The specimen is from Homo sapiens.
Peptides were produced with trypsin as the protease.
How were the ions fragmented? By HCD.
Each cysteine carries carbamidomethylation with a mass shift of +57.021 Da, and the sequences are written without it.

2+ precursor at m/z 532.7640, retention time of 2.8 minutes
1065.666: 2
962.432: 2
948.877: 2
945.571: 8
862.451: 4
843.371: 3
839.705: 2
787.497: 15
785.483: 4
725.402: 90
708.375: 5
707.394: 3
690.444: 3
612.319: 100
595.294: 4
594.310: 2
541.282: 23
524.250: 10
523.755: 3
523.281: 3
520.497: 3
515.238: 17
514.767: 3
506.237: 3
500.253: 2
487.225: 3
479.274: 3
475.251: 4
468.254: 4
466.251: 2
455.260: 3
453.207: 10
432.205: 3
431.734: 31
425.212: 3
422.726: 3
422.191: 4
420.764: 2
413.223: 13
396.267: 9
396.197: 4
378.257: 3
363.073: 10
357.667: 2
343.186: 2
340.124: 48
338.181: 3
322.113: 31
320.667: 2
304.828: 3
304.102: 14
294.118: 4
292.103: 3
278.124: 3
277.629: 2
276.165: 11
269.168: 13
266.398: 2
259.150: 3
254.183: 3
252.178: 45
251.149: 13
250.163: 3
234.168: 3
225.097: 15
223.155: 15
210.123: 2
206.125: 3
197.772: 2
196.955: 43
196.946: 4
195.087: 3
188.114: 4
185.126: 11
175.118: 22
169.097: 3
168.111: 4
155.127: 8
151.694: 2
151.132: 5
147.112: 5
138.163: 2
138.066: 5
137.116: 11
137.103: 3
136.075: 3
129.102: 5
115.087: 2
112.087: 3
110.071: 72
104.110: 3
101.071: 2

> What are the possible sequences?
DSHLAQHTR (confidence 0.99)

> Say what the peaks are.
175.12 is y1; 276.17 is y2; 413.22 is y3; 541.28 is y4; 612.32 is y5; 725.40 is y6; 431.73 is y7^2; 475.25 is y8^2; 340.12 is b3; 453.21 is b4; 396.20 is y3-NH3; 594.31 is y5-H2O; 595.29 is y5-NH3; 707.39 is y6-H2O; 708.38 is y6-NH3; 422.73 is y7-H2O^2; 322.11 is b3-H2O; 506.24 is b5-H2O; 425.21 is a4; 523.76 is parent-H2O^2; 185.13 is internal-LA; 223.16 is internal-HL-CO; 225.10 is internal-SH; 251.15 is internal-HL; 338.18 is internal-SHL; 101.07 is Q immonium; 110.07 is H immonium; 112.09 is R-NH3 immonium

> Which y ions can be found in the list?
y1, y2, y3, y4, y5, y6, y7 and y8.